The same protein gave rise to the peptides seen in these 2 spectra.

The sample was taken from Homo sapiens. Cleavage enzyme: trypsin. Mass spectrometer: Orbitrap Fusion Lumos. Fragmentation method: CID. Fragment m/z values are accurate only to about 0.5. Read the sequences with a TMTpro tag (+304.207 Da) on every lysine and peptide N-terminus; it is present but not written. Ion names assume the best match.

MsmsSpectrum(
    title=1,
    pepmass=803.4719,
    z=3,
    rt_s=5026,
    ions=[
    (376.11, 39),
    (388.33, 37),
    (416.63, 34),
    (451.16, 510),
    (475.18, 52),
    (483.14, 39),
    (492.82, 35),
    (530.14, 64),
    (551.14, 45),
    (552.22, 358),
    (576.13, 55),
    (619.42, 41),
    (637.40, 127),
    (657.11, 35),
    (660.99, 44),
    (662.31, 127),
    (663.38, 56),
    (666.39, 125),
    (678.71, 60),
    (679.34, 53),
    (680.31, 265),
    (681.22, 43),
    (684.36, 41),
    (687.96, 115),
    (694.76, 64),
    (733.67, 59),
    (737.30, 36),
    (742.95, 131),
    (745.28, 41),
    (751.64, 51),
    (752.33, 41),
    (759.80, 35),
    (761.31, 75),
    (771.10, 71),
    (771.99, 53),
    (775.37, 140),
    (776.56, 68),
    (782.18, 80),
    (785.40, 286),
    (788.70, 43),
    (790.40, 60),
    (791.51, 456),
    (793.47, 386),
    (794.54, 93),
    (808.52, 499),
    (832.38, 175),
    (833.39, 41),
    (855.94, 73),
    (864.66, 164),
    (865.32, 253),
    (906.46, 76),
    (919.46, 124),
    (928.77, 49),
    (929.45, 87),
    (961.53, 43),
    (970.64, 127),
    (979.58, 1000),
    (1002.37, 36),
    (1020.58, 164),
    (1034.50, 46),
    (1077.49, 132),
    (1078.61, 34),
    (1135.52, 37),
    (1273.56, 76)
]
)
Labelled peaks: y1 +K (451.16) | y2 +T (552.22) | y3 +Q (680.31) | y4 +I (793.47) | y5 +I (906.46) | y6 +Q (1034.50) | y7 +T (1135.52) | y9++ +PV (666.39) | y10++ +G (694.76) | y11++ +T (745.28) | b1 +A (376.11) | b2 +V (475.18) | b5 +TGQ (761.31) | b6 +A (832.38) | b7 +S (919.46) | b8 +T (1020.58) | b9 +G (1077.49) | b11 +PV (1273.56) | b11++ (637.40) | b12++ +T (687.96) | b14++ +QI (808.52) | b15++ +I (865.32) | b16++ +Q (929.45) | b17++ +T (979.58) | y3-H2O (662.31) | y4-H2O (775.37) | b13-H2O++ (742.95) | b15-H2O++ (855.94) | b17-H2O++ (970.64) | y3 iso1 (681.22) | y4-H2O iso1 (776.56) | y4 iso1 (794.54) | b6 iso1 (833.39) | b9 iso1 (1078.61)
Putative IDs:
  AVTGQASTGPVTQIIQTK, probability 99%

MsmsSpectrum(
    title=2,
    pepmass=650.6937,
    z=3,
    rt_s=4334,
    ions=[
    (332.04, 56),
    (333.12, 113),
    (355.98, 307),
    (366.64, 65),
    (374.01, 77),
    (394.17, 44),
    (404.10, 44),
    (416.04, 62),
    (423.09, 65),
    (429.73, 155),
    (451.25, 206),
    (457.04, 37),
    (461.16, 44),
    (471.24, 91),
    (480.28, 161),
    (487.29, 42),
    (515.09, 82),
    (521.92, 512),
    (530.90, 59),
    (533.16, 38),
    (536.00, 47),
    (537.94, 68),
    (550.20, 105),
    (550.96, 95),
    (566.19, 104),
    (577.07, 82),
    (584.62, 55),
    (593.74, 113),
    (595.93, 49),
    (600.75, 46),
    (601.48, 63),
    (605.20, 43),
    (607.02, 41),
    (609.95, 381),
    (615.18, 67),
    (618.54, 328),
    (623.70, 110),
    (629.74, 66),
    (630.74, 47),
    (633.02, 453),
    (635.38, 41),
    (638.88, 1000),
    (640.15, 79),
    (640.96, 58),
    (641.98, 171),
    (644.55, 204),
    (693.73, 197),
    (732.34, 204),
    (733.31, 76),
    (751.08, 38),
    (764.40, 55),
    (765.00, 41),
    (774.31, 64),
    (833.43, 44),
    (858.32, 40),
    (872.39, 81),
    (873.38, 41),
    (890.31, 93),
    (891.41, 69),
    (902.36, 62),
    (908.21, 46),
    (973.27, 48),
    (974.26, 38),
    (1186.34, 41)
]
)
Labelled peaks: y3 +TM(+15.99)R (423.09) | y5 +LV (635.38) | y6 +P (732.34) | y7 +T (833.43) | y8 +G (890.31) | b1 +V (404.10) | b6 (858.32) | b6++ (429.73) | b7++ +T (480.28) | b8++ +T (530.90) | b10++ +GT (609.95) | b13++ +PLV (764.40) | y8-H2O (872.39) | b9-H2O++ (550.20) | y4 or b8-H2O++ (521.92) | p-H2O+++ (644.55) | y6 iso1 (733.31) | y8-H2O iso1 (873.38)
Putative IDs:
  VTGPQATTGTPLVTM(+15.99)R, probability 99%

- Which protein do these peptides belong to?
  Host cell factor 1 (HCFC1, P51610).